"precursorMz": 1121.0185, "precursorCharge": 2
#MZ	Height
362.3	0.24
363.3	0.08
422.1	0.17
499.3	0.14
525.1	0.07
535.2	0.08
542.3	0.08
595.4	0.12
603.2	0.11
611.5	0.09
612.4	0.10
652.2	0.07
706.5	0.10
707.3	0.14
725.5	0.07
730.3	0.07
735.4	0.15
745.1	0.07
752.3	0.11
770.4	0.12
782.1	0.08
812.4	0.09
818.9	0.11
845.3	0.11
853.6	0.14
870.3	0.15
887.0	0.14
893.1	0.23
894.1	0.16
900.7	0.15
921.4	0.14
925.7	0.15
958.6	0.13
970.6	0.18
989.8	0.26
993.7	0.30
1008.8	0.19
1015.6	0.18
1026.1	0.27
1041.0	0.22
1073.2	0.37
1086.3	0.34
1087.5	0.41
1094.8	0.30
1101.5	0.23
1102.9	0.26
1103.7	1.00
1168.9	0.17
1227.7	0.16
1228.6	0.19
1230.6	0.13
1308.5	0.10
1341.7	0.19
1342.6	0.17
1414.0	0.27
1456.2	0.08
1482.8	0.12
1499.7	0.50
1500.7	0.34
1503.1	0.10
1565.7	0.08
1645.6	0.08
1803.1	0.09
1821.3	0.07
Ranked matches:
1. ISNANEISANTN(deam)NTC(cam)TISTSK 0.60
2. ISNANEISAN(deam)TNNTC(cam)TISTSK 0.15
3. ISNANEISANTNN(deam)TC(cam)TISTSK 0.10
Protein: SWI/SNF global transcription activator complex subunit SWP82 (SWP82, P43554); Species: Saccharomyces cerevisiae; Precursor neutral mass: 2240.022 Da
Fragment matches for the leading candidate:
1499.7: y14
1500.7: y14+i
1341.7: y12
422.1: y4
1342.6: y12+i
1227.7: y11
900.7: b9
1230.6: b12
612.4: b6-17
812.4: b8-17
611.5: b6-18
535.2: y5
725.5: b7-17

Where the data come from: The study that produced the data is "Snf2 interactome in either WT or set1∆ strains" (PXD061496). Material from Saccharomyces cerevisiae was analysed. Recorded for this sample: material: Snf2-GFP affinity purification; extract: GFP nanobody pull-down, in-gel trypsin digest. Peptides were generated by digestion with trypsin. These spectra were measured on Orbitrap Fusion. MS2 resolution: low (0.5 m/z tolerance).